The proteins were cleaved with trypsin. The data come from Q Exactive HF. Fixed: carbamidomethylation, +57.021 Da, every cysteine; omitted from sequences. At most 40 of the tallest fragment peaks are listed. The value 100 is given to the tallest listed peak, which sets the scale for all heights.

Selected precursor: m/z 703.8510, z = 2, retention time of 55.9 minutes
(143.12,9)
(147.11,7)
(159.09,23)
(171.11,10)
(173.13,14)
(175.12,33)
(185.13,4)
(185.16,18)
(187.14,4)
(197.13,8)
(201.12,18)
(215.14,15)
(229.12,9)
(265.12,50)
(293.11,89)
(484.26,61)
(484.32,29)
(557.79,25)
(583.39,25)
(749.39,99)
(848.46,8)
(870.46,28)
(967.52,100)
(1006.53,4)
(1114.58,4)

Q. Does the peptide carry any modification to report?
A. None.

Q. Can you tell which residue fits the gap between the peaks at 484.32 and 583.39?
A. Gap 99.07: valine (V), residue mass 99.07.

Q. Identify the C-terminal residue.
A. Arginine (R)

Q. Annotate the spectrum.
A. 175.12: y1 +R, 484.32: y4 +PVI, 583.39: y5 +V, 870.46: y8 +GDD, 967.52: y9 +P, 484.26: y9 2+, 1114.58: y10 +F, 557.79: y10 2+, 293.11: b2 +YE, 265.12: a2, 197.13: int VP

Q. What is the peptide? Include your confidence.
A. YEFPGDDVPVIR (confidence 0.99)